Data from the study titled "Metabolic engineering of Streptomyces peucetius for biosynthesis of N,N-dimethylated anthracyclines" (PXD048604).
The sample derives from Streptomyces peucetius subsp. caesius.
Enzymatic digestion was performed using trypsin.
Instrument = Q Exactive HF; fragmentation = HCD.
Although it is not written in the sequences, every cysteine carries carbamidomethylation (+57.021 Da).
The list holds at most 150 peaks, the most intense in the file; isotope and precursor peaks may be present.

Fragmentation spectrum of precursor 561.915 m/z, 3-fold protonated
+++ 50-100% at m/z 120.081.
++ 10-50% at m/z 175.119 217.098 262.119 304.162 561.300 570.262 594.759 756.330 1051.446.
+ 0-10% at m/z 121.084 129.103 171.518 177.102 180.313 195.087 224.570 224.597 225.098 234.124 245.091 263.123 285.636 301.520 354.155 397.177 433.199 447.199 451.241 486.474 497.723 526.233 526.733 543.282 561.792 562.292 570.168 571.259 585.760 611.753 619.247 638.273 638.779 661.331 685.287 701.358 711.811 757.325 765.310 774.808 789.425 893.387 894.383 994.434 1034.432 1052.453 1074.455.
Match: FNFSHGTHADHEER (99%)
Calculated monoisotopic mass: 1682.7186 Da | Share of listed intensity explained: 69%
Interpreted peaks:
120.081 imm. F
570.262 y4
304.162 y2
262.119 b2
175.119 y1
1051.446 y9
756.330 y6
594.759 y10(2+)
685.287 y5
893.387 y7
121.084 imm. F M+1
638.779 y11(2+) M+1
225.098 internal-SH
245.091 b2-NH3
433.199 y3
526.233 y9(2+)
195.087 internal-HG
638.273 y11(2+)
447.199 y7(2+)
234.124 a2
894.383 y7 M+1
994.434 y8
285.636 y4(2+)
1052.453 y9 M+1
711.811 y12(2+)
1034.432 y9-NH3
263.123 b2 M+1
585.760 y10-H2O(2+)
526.733 y9(2+) M+1
497.723 y8(2+)